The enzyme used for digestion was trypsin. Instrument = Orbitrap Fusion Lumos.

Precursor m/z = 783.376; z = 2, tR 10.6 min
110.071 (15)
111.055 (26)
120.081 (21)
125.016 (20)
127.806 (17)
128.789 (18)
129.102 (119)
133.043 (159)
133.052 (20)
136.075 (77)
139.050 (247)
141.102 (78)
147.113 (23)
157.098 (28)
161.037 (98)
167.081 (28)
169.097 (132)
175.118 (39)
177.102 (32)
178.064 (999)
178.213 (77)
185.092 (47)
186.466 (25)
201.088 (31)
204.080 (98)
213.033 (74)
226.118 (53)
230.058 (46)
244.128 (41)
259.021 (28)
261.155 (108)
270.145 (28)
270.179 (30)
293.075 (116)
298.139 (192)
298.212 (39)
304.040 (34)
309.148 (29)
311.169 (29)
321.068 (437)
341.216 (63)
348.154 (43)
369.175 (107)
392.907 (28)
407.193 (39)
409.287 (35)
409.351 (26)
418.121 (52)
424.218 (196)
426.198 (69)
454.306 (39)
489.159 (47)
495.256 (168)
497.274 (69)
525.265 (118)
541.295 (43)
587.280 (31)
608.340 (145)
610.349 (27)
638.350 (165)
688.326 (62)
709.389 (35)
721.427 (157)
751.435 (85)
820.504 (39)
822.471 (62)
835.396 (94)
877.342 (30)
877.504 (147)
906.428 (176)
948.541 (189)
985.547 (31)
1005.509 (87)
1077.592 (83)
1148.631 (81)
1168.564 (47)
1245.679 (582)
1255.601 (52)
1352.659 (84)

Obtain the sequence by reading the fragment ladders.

A neutral mass of 1564.737 Da follows from the precursor at m/z 783.376 with charge 2+.

In the y series, reading runs from the C-terminus and begins at water plus a proton (19.018):
y1 147.113: +128.095 = K
y2 261.155: +114.042 = N
y3 424.218: +163.063 = Y
y4 495.256: +71.038 = A
y5 608.340: +113.084 = L/I
y6 721.427: +113.087 = L/I
y8 877.504: +156.077 = a gap, perhaps G + V
y9 948.541: +71.037 = A
y10 1077.592: +129.051 = E
y11 1148.631: +71.039 = A
y12 1245.679: +97.048 = P
Going from the last y ion to the whole peptide (MH+): 320.07 = a gap consistent with C(+57.02) + C(+57.02)

b ladder from the N-terminus, baseline proton = 1.007:
b2 321.068: +320.061 = a gap consistent with C(+57.02) + C(+57.02)
b3 418.121: +97.053 = P
b4 489.159: +71.038 = A

Sequence with mass gaps: <gap 320.061>PAEA<gap 156.077>LLAYNK. L = Leu or Ile.

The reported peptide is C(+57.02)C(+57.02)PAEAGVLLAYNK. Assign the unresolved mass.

C(+57.02)C(+57.02) accounts for the 320.061 gap (calc. 320.061).
GV accounts for the 156.077 gap (calc. 156.090).
The whole peptide comes to 1564.738 Da, against 1564.737 measured.

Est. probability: 99%
Assignments:
* 129.102 = y1-H2O
* 133.043 = a1
* 136.075 = imm(Y)
* 147.113 = y1
* 244.128 = y2-NH3
* 261.155 = y2
* 270.179 = int. GVL
* 293.075 = a2
* 298.139 = int. PAE
* 298.212 = int. LLA
* 321.068 = b2
* 341.216 = int. AGVL
* 369.175 = int. PAEA
* 407.193 = y3-NH3
* 418.121 = b3
* 424.218 = y3
* 426.198 = int. PAEAG
* 489.159 = b4
* 495.256 = y4
* 525.265 = int. PAEAGV
* 608.340 = y5
* 721.427 = y6
* 877.504 = y8
* 948.541 = y9
* 1077.592 = y10
* 1148.631 = y11
* 1245.679 = y12